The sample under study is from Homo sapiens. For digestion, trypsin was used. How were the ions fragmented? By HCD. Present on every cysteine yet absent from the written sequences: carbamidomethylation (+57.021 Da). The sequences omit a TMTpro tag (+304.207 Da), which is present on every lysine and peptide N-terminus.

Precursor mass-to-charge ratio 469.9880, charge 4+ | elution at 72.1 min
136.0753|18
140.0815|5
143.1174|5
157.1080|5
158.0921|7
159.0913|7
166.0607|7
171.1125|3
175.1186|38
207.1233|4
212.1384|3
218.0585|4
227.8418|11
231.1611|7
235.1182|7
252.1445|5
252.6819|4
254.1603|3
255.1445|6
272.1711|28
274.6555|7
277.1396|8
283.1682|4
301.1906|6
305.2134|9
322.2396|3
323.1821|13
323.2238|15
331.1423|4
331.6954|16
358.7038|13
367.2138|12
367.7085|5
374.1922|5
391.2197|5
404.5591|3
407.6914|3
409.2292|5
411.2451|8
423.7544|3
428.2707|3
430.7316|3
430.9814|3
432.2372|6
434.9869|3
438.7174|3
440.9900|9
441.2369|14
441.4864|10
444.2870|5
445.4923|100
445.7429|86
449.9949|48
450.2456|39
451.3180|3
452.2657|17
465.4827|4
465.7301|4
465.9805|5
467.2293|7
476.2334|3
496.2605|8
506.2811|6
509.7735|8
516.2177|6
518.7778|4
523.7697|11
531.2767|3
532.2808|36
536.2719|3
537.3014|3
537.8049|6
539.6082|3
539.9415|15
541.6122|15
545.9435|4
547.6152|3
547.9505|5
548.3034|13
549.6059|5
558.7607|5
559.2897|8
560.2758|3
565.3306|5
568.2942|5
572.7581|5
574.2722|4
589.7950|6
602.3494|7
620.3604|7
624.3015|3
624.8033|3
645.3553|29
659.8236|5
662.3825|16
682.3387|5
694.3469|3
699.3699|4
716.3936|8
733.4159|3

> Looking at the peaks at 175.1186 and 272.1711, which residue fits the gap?
Between the peaks lies a gap of 97.0525, matching proline (P), for which the residue mass is 97.0528.

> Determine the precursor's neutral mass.
By the relation M = (m/z − 1.00728) × 4, M is 1875.923 Da.

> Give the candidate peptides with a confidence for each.
- RAS[Phospho]DCGLAPHRPR (confidence 0.99)

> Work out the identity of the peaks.
y1+ (175.1186); y2+ (272.1711); y3+ (428.2707); y4+ (565.3306); y4++ (283.1682); y5+ (662.3825); y5++ (331.6954); y6+ (733.4159); y6++ (367.2138); y7++ (423.7544); y8++ (452.2657); y9++ (532.2808); y10++ (589.7950); b1++ (231.1611); b4++ (407.6914); b6++ (516.2177); b7++ (572.7581); y1-H2O+ (157.1080); y1-NH3+ (158.0921); y2-H2O+ (254.1603); y2-NH3+ (255.1445); y3-NH3+ (411.2451); y4-NH3+ (548.3034); y4-NH3++ (274.6555); y5-NH3+ (645.3553); y5-NH3++ (323.1821); y11-H3PO4++ (624.3015); y12-H3PO4++ (659.8236); b3-H3PO4++ (301.1906); b4-H3PO4+ (716.3936); b4-H3PO4++ (358.7038); b5-H3PO4++ (438.7174); b6-H3PO4++ (467.2293); b7-H3PO4++ (523.7697); b8-H3PO4++ (559.2897); p-H3PO4++++ (445.4923); p-H2O++++ (465.4827); p-NH3++++ (465.7301); int GL-CO (143.1174); int GL (171.1125); int PH-CO (207.1233); int CG (218.0585); int PH (235.1182); int CGL (331.1423); int PHR (391.2197); intact tag (305.2134); p-H3PO4++++ 13C (445.7429); p-NH3++++ 13C (465.9805); y11-H3PO4++ 13C (624.8033)